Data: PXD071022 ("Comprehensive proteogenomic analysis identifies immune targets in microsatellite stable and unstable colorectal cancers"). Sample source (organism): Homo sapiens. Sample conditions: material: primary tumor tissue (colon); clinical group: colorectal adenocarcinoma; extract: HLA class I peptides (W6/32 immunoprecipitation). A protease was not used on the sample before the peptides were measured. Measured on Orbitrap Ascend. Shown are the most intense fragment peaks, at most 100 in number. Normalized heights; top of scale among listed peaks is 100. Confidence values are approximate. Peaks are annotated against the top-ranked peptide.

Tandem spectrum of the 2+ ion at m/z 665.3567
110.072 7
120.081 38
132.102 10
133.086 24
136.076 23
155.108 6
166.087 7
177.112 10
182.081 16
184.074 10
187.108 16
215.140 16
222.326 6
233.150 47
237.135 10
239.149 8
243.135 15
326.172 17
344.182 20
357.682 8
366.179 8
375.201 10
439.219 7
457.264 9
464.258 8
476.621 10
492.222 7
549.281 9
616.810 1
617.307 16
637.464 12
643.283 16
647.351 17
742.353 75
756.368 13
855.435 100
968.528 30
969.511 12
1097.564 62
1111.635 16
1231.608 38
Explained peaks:
- 132.102: y1 +L
- 233.150: y2 +T
- 237.135: b2 +VH
- 366.179: b3 +E
- 643.283: b5 +YN
- 742.353: b6 +V
- 855.435: b7 +L
- 968.528: b8 +L
- 1097.564: b9 +E
- 549.281: b9 2+
- 215.140: y2-H2O
- 344.182: y3-H2O
- 457.264: y4-H2O
- 243.135: internal-LE
- 110.072: imm(H)
- 136.076: imm(Y)
Proposed sequence: VHEYNVLLETL
How sure: 0.99
PTMs: none
Explained intensity: 58%
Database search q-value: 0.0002
Protein: Alpha-2-macroglobulin receptor-associated protein (LRPAP1, P30533)
Position in protein: 183-193
Species: Homo sapiens